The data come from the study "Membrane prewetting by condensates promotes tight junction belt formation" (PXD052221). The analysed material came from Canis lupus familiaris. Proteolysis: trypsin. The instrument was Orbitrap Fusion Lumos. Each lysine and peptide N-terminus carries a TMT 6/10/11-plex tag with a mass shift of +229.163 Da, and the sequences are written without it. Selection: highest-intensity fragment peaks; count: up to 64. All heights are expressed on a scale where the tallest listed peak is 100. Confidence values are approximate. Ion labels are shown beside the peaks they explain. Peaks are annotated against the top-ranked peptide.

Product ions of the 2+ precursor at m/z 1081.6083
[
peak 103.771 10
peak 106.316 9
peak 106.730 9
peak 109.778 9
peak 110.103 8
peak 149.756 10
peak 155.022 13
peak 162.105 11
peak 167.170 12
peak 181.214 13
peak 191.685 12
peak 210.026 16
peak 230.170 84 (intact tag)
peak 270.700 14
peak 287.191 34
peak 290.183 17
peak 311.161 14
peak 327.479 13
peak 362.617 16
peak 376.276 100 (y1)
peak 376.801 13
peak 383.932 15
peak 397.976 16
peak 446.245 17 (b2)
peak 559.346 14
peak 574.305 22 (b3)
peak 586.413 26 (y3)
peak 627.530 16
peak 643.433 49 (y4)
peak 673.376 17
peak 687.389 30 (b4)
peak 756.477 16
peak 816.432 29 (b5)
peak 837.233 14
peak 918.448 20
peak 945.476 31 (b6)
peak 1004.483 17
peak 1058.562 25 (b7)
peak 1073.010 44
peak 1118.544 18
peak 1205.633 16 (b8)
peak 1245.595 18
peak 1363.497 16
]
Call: SEQLEELFSQVGPLK, 99%
Monoisotopic mass: 2161.2036 Da
Precursor mass error: -0.7 ppm
Bond coverage: 10 of 14
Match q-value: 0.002
Protein: RNA-binding protein 28 (RBM28, A0A8C0QR80)
Protein's organism: Canis lupus
Measured neutral mass: 2161.202 Da